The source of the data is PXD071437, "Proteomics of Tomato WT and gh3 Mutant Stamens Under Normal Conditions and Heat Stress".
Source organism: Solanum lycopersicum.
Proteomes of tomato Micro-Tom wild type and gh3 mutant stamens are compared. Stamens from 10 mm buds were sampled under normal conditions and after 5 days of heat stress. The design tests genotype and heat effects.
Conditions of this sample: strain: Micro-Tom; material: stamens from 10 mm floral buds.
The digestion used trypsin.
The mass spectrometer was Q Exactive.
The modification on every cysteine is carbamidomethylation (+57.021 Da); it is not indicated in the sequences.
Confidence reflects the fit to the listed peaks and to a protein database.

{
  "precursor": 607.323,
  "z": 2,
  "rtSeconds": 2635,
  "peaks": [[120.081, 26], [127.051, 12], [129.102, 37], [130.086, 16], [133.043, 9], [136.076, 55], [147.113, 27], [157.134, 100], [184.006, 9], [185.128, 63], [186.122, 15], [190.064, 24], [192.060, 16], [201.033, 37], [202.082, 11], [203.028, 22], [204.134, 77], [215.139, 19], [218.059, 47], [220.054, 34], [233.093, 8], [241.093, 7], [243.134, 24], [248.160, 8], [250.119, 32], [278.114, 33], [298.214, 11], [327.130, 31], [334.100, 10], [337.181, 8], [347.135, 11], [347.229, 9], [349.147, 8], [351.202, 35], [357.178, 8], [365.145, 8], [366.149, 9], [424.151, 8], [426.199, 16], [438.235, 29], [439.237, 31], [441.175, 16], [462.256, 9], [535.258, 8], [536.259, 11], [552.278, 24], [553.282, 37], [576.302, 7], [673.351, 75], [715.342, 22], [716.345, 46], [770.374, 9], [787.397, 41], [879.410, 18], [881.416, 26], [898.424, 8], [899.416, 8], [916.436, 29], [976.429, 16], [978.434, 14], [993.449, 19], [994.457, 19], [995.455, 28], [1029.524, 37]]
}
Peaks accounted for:
147.11,y1
248.16,y2
347.23,y3
462.26,y4
576.30,y5
673.35,y6
337.18,y6(2+)
787.40,y7
916.44,y8
1029.52,y9
185.13,b2
298.21,b3
129.10,y1-H2O
130.09,y1-NH3
770.37,y7-NH3
898.42,y8-H2O
899.42,y8-NH3
157.13,a2
327.13,int(PND)
357.18,int(LEN)
426.20,int(PNDV)
441.18,int(NPND)
Match: AILENPNDVTK
Chance of being right: 0.99
Formula: C52H88N14O19 | Cleavages seen: 9 of 10 | Source protein: NADH-cytochrome b5 reductase (LOC101262269, A0A3Q7IM46) | Order not fixed by the main ion series: A1-I2